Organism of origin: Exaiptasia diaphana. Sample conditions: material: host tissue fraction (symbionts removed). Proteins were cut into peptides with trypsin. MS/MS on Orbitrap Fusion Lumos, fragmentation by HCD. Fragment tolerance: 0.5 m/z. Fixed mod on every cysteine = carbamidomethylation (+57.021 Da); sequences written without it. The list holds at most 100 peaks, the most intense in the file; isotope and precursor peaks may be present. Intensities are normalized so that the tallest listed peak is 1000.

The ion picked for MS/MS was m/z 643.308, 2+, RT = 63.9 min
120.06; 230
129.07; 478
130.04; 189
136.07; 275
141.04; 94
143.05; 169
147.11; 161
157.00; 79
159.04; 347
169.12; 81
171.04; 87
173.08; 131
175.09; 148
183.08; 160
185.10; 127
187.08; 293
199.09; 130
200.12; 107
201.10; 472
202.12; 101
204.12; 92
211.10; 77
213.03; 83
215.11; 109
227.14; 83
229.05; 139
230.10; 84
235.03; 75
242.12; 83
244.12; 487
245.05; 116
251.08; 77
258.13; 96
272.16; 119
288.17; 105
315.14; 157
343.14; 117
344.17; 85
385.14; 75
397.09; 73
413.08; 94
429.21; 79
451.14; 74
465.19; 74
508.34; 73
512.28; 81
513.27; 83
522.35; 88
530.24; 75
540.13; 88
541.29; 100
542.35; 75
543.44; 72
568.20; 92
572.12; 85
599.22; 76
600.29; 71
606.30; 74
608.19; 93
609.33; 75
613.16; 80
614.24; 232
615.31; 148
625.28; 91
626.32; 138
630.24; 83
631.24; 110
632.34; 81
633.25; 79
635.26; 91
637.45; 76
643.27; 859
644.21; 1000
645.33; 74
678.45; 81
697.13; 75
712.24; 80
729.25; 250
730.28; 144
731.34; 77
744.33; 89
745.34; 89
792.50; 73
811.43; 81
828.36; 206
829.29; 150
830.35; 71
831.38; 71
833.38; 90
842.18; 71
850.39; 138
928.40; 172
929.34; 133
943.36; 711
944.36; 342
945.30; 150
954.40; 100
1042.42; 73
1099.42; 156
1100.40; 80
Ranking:
- DAGVDVDYLYR - 99%
Mods: none | Molecular formula: C57H84N14O20 | Share of listed intensity explained: 29% | Bonds covered: 8 of 10 | Precursor neutral mass: 1284.601 Da
Interpreted peaks: imm. Y = 136.07; y1-H2O = 157.00; a2 = 159.04; y1 = 175.09; b2 = 187.08; b3 = 244.12; a4 = 315.14; b4 = 343.14; y3 = 451.14; y4 = 614.24; y5-NH3 = 712.24; y5 = 729.25; y5 M+1 = 730.28; y6 = 828.36; y7 = 943.36; y7 M+1 = 944.36; y8 = 1042.42; y9 = 1099.42; y9 M+1 = 1100.40